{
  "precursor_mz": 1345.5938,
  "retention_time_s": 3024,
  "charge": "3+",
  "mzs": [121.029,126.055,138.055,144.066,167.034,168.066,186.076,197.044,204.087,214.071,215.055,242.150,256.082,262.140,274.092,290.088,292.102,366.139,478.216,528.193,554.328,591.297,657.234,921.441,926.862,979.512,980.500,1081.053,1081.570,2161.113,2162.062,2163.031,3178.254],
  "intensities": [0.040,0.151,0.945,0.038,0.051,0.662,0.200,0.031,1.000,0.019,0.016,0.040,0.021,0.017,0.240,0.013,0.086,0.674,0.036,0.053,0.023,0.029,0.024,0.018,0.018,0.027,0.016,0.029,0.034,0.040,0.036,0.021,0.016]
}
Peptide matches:
  LQLQALQQN[+2075.7299]GSSVLSEDK isolated at M+1 (90%)
Modifications: an N-glycan of composition HexNAc4Hex6NeuAc1 on N9
Formula: C161H269N29O89
Calculated mass: 4032.7415 Da
Neutral mass: 4033.760 Da (M+1 peak)
Order not shown by the fragments: L1-Q2, L3-A5, L6-V13, S15-E16, D17-K18
Marked peaks:
ox HexNAc fragment 138.055
ox HexNAc fragment 144.066
ox HexNAc-2H2O 168.066
ox HexNAc-H2O 186.076
ox HexNAc 204.087
b2 242.150
y2 262.140
ox NeuAc-H2O 274.092
ox NeuAc 292.102
ox HexHexNAc 366.139
y4 478.216
ox Hex2HexNAc 528.193
b5 554.328
y5 591.297
ox HexHexNAcNeuAc 657.234
Y0^2 979.512
Y1^2 1081.053
Y1 2161.113

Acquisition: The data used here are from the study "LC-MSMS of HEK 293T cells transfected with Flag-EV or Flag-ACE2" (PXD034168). Sample from Homo sapiens. Affinity purification–mass spectrometry to identify proteins interacting with the SARS-CoV-2 entry receptor ACE2. HEK293T cells were transfected with Flag-tagged ACE2 or Flag empty vector, lysates were immunoprecipitated with anti-FLAG beads, and the whole gel lane was analysed in two replicates per condition. Experimental condition: strain: HEK293T; material: cell lysate; genotype: Flag-ACE2 overexpression; treatment: bait: Flag-ACE2; extract: anti-FLAG M2 immunoprecipitation, whole gel lane. For digestion, trypsin was used. Spectra were acquired by HCD fragmentation; the instrument was Q Exactive HF.